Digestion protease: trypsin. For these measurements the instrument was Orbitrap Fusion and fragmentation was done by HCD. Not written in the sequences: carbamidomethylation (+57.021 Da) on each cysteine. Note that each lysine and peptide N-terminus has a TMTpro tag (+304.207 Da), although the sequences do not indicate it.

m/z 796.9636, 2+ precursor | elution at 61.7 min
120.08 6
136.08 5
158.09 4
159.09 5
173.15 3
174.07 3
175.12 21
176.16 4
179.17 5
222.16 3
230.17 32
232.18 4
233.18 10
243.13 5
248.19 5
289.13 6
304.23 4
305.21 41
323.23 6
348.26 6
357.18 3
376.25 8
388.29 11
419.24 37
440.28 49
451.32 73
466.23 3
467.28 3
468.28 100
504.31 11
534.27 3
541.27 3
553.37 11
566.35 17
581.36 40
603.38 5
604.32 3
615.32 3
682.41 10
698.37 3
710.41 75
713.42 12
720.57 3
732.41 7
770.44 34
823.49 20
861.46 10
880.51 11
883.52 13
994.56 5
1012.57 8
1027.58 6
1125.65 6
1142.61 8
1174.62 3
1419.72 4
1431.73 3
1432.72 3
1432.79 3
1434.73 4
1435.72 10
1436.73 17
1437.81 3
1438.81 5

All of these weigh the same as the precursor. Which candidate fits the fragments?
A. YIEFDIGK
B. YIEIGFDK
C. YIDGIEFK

YIEIGFDK, labeled B. The number of matched b and y ions is 8 for A, 14 for B and 6 for C.

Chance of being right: 99%
Fragment matches: imm(F) 120.08; imm(Y) 136.08; int IE 243.13; tag ion 305.21; a1 440.28; y1 451.32; b1 468.28; a2 553.37; y2 566.35; b2 581.36; a3 682.41; b3 710.41; y3 713.42; y4 770.44; b4 823.49; b5 880.51; y5 883.52; y6-H2O 994.56; y6 1012.57; b6 1027.58; y7 1125.65; b7 1142.61